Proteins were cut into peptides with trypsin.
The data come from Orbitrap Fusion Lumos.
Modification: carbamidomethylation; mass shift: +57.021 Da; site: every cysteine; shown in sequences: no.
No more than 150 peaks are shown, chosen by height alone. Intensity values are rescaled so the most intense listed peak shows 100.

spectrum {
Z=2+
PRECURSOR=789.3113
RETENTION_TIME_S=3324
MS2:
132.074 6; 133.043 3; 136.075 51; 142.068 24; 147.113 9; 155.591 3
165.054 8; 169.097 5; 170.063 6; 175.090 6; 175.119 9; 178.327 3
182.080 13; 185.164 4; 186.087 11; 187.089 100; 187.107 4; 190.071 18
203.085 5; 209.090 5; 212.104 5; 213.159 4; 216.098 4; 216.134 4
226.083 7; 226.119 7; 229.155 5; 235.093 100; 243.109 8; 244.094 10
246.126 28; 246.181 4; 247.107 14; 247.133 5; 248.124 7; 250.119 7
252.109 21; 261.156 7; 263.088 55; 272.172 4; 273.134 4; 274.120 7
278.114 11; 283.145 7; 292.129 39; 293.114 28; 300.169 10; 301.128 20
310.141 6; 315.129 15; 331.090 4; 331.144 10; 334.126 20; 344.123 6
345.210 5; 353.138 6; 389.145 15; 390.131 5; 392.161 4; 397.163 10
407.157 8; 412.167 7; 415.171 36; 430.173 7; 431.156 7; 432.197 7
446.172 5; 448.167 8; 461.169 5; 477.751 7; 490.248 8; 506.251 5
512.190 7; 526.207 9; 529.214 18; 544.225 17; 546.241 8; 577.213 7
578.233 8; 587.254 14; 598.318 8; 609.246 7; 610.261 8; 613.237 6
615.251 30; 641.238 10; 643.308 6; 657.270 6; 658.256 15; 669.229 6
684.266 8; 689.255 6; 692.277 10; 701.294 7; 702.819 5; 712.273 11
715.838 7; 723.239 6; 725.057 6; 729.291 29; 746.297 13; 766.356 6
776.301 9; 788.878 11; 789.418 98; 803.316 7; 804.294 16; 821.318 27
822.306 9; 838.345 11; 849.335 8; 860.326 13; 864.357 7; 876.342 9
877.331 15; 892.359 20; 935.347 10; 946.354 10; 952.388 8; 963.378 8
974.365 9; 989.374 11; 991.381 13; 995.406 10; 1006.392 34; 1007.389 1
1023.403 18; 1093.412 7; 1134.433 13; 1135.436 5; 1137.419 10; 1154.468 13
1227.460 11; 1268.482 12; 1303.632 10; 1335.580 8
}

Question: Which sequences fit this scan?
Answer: {"MMANEYHNYNQY": 0.99}

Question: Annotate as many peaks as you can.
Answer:
a2	235.09
b2	263.09
imm Y	136.08
y2-H2O	292.13
internal YHN	415.17
y2-NH3	293.11
y6-NH3	821.32
b3	334.13
internal HNYN	529.21
internal ANE	315.13
b7	877.33
y4	587.25
y1	182.08
b8	991.38
b10	1268.48
y9-NH3	1227.46
y6	838.35
b9-NH3	1137.42
b8-NH3	974.37
y3-NH3	407.16
y5-NH3	684.27
a7	849.34
internal YHNY	578.23
a8	963.38
b4	448.17
b5	577.21
b7-H2O^2	430.17
y5	701.29
b6-NH3	723.24
y2	310.14
internal MANE	446.17

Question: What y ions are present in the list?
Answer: y1, y2, y4, y5 and y6.